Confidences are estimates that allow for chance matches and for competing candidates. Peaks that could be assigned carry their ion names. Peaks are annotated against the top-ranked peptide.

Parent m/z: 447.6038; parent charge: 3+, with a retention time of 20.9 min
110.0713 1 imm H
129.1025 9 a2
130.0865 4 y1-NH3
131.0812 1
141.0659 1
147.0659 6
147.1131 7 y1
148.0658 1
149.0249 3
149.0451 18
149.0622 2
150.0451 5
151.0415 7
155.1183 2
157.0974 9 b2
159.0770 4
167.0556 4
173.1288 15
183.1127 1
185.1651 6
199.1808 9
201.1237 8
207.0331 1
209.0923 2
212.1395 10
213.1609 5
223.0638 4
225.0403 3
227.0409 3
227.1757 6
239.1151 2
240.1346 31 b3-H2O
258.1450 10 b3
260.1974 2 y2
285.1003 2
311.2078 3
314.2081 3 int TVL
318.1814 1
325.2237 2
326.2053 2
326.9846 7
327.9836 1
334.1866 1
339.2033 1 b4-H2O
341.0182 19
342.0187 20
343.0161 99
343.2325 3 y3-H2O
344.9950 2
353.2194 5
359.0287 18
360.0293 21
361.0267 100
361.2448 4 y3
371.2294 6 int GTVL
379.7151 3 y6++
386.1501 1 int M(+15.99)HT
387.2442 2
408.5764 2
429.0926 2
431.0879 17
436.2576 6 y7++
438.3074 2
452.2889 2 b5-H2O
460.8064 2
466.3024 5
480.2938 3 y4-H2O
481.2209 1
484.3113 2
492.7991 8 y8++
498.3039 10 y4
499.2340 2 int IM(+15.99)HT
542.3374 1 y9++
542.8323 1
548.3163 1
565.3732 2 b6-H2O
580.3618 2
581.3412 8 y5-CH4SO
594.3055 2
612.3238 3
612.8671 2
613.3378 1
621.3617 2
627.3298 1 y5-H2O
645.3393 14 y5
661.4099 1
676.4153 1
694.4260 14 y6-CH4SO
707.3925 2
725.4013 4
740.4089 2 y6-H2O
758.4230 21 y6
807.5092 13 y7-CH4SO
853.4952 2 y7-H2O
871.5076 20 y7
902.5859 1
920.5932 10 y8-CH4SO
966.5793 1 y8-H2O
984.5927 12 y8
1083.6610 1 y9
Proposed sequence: VGTVLLIM(+15.99)HTLK, very high
Molecular formula: C61H109N15O16S | Intensity explained: 34% | Backbone bonds with an ion: 10 of 11 | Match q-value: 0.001 | Protein match: Lipopolysaccharide-responsive and beige-like anchor protein (Lrba, Q9ESE1) | Taxon: Mus musculus | Residues whose order the peaks leave open: V1-G2

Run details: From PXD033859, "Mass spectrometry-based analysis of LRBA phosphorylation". Origin (species): Mus musculus. The sample: strain: HEK293T; extract: trypsin digest. Digestion was done with trypsin. Mass spectrometer: Orbitrap Fusion Lumos.